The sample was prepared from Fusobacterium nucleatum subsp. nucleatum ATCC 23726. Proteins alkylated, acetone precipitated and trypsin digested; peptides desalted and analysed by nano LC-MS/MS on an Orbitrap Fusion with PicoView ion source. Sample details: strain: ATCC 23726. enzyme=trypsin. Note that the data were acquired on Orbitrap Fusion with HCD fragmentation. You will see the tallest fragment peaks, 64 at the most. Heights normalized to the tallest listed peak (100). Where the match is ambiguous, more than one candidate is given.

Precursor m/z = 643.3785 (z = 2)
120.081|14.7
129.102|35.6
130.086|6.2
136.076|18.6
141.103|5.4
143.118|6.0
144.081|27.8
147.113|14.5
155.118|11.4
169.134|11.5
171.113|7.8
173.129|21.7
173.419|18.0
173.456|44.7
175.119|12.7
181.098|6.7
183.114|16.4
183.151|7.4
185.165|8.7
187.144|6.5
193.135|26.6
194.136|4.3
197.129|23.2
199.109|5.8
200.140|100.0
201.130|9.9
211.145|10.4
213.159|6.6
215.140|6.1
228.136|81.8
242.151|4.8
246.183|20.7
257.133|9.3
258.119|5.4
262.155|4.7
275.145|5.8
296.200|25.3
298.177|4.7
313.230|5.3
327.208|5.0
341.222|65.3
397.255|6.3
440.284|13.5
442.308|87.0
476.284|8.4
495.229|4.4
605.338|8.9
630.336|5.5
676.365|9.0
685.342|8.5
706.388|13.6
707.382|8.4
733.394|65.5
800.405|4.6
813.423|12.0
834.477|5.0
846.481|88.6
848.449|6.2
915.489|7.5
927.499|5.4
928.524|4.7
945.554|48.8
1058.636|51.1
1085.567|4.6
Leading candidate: NILVIGAETLSR (99%)
Molecular formula: C56H100N16O18 | Monoisotopic mass: 1284.7402 Da | Explained intensity: 51% | Protein's organism: Fusobacterium nucleatum | Measured neutral mass: 1284.742 Da
Peak labels:
- 143.118: int. IG-CO
- 171.113: int. IG
- 175.119: y1
- 187.144: int. TL-CO
- 197.129: int. TL-H2O
- 200.140: a2
- 215.140: int. TL
- 228.136: b2
- 242.151: int. IGA
- 262.155: y2
- 313.230: a3
- 341.222: b3
- 440.284: b4
- 476.284: y4
- 605.338: y5
- 676.365: y6
- 733.394: y7
- 846.481: y8
- 928.524: y9-NH3
- 945.554: y9
- 1058.636: y10